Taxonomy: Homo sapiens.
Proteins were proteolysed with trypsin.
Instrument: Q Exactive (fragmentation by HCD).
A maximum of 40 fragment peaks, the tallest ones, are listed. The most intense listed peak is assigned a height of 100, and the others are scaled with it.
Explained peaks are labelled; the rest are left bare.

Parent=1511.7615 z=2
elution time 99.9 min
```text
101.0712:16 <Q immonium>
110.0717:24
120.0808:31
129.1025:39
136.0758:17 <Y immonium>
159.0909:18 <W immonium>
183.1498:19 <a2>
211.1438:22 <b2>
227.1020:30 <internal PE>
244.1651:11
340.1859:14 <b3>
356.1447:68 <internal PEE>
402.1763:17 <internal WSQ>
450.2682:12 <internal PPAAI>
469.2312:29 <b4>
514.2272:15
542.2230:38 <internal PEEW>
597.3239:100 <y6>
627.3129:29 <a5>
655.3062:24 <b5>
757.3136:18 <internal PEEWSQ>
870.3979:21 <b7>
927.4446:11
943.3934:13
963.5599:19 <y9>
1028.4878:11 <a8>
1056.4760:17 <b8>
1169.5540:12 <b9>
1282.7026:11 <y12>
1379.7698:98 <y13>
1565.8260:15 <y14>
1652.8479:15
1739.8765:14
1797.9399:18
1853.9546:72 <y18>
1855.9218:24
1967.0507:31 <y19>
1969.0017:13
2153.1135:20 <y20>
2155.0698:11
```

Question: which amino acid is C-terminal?
Glutamate, symbol E.

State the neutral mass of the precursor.
Computed: 3021.508 Da. Method: (m/z − 1.00728) × 2.

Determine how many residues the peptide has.
A total of 27 residues.

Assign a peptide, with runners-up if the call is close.
1. LPEEWSQWLGGSSWPGYVRPLPPAAIE 0.99

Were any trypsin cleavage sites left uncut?
Missed sites: 0.

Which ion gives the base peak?
For m/z 597.3239, the assignment is y6: the last 6 residues (PPAAIE), charge 1+.

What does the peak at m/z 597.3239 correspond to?
m/z 597.3239 is assigned as y6, that is, the last 6 residues (PPAAIE), charge 1+.

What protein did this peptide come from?
Heat shock protein beta-1 (HSPB1, P04792), residues 38 to 64.